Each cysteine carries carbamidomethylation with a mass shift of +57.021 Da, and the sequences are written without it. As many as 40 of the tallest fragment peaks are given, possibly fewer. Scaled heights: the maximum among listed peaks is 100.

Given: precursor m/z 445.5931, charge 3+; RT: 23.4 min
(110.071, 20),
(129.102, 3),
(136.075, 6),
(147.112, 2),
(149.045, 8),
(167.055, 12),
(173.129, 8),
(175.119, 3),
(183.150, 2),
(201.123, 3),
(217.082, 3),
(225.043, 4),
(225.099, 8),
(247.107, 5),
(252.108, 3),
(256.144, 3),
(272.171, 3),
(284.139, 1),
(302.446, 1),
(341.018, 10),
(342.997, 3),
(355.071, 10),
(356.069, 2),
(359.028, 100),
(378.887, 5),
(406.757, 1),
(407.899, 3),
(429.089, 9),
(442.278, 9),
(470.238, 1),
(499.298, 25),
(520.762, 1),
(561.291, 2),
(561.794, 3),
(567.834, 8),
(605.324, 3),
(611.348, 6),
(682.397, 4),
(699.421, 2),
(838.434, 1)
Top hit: LSHNAIASLRPR, 0.99
Formula: C57H99N21O16
Bond coverage: 8 of 11
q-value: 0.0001
Source protein: Insulin-like growth factor-binding protein complex acid labile subunit (IGFALS, P35858)
Taxon: Homo sapiens
Observed mass: 1333.757 Da
Order not fixed by the main ion series: A7-R10
Peak assignments: 499.298 y_9++, 110.071 immonium H, 442.278 y_8++, 567.834 y_10++, 173.129 a_2+, 611.348 y_11++, 378.887 y_10+++, 682.397 y_6-NH3+, 175.119 y_1+, 201.123 b_2+, 407.899 y_11+++, 272.171 y_2+, 699.421 y_6+, 406.757 y_7++

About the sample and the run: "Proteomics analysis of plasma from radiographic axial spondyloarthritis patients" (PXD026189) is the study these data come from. Source species: Homo sapiens. Plasma proteomics of biologic-naive axial spondyloarthritis patients before and during treatment with the TNF inhibitor adalimumab, sampled at baseline, day 3-5, week 2 and week 14. Patients were classified as responders or non-responders by ASAS20 at week 14 to find markers of treatment effect and response. Conditions of this sample: material: depleted plasma; time: baseline; treatment: none (pre-treatment); clinical group: axial spondyloarthritis, responder. Proteolysis: trypsin. Mass spectrometer: Q Exactive HF.